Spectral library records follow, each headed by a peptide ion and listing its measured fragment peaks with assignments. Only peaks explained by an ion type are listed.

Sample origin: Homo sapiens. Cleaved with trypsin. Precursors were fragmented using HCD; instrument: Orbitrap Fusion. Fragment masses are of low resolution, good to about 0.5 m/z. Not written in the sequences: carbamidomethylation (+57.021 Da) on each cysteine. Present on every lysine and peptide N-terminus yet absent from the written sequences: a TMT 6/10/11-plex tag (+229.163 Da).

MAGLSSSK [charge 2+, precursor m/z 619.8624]
333.3 49 a1
361.2 85 b1
362.1 7 b1 M+1
376.3 41 y1
432.3 46 b2
463.4 25 y2
489.3 53 b3
550.3 34 y3
574.4 27 a4
602.4 53 b4
603.5 8 b4 M+1
610.9 13 precursor-H2O^2
637.4 66 y4
638.3 8 y4 M+1
661.4 6 a5
671.3 7 b5-H2O
689.5 30 b5
748.5 10 a6
750.5 18 y5
758.5 10 b6-H2O
776.5 26 b6
807.5 73 y6
835.5 6 a7
863.5 17 b7
878.6 100 y7
879.6 10 y7 M+1
Conf.: 99%

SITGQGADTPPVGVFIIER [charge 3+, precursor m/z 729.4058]
175.1 22 y1
317.3 14 b1
387.5 34 b6^2
402.4 11 a2
417.4 13 y3
430.3 32 b2
513.4 12 b3-H2O or y4-NH3
515.6 26 y9^2
530.5 21 y4
531.4 49 b3
532.3 23 b3 M+1
563.9 43 y10^2
570.5 11 b4-H2O or b10-H2O^2
588.4 32 b4
589.4 13 b4 M+1
605.5 21 y11-H2O^2
677.4 28 y5
678.4 16 y5 M+1
688.5 15 a5
716.5 46 b5
717.5 22 b5 M+1
773.5 50 b6
774.5 21 b6 M+1
816.5 10 y7-NH3 or a7
833.6 61 y7
844.5 31 b7
845.5 21 b7 M+1
932.7 27 y8
959.6 83 b8
960.6 51 b8 M+1
1029.7 100 y9
1042.7 17 b9-H2O
1043.6 10 b9-H2O M+1
1060.7 34 b9
1061.6 26 b9 M+1
1126.8 88 y10
Conf.: 99%

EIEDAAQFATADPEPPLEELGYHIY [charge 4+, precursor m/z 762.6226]
359.2 27 b1
472.4 18 b2
601.4 24 b3
652.3 18 y5
666.1 68 y11^2
716.5 89 b4
717.5 24 b4 M+1
737.6 22 b12-H2O^2
787.5 99 b5
788.5 36 b5 M+1
858.5 52 b6
986.5 100 b7
987.6 34 b7 M+1
1133.7 20 b8
1233.8 14 y10
1330.7 25 y11
1331.8 17 y11 M+1
Conf.: 99%

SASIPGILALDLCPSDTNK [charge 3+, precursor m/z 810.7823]
371.9 11 b6^2
376.3 39 y1
388.3 8 b2
446.0 15 y6^2
475.3 27 b3
485.0 38 b8^2
490.3 11 y2
520.5 19 b9^2
526.1 8 y7^2
570.5 12 b4-H2O
588.4 87 b4
589.5 36 b4 M+1
591.5 29 y3
592.4 9 y3 M+1
706.5 10 y4
742.5 50 b6
743.5 21 b6 M+1
775.4 8 y5-H2O
793.5 28 y5
827.6 13 a7
855.6 71 b7
856.6 38 b7 M+1
872.5 8 y6-H2O
890.6 100 y6
891.6 63 y6 M+1
968.6 16 b8
1039.7 11 b9
1040.7 9 b9 M+1
1050.6 30 y7
1051.6 18 y7 M+1
1163.6 8 y8
1278.7 8 y9
Conf.: 99%